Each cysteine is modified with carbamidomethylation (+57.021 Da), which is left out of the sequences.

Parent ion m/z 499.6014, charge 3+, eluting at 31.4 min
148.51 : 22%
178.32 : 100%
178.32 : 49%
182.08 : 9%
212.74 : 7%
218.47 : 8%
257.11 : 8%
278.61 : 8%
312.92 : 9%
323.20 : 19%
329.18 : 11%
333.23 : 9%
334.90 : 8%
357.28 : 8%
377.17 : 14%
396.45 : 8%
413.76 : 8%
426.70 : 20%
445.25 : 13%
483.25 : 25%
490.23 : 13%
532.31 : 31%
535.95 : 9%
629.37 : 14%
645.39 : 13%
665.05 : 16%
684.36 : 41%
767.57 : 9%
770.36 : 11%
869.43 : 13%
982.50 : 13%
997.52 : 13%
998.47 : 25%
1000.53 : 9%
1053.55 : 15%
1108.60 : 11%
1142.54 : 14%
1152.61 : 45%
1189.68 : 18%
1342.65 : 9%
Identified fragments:
| m/z | ion |
|---|---|
| 532.31 | y6 |
| 645.39 | y7 |
| 323.20 | y7^2 |
| 445.25 | z5 |
| 629.37 | z7 |
| 1189.68 | z12 |
| 377.17 | b7^2 |
| 426.70 | b8^2 |
| 483.25 | b9^2 |
| 770.36 | c7 |
| 869.43 | c8 |
| 1053.55 | c10 |
| 1152.61 | c11 |
| 684.36 | c14^2 |
| 329.18 | int(AVTG) |
Possible peptides:
#1 GSM[Oxidation]HPVQVIAVTGGK (prob. 0.99)
Formula: C64H109N19O20S; Monoisotopic mass: 1495.7817 Da; Precursor mass error: +0.4 ppm; Explained intensity: 43%; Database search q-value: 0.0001; Precursor neutral mass: 1495.782 Da

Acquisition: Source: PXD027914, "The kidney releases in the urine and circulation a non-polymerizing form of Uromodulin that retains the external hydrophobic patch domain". Recorded for this sample: organism: Homo sapiens; method: Orbitrap Fusion Lumos, trypsin digest, EThcD. The digestion used trypsin. Fragmented by EThcD.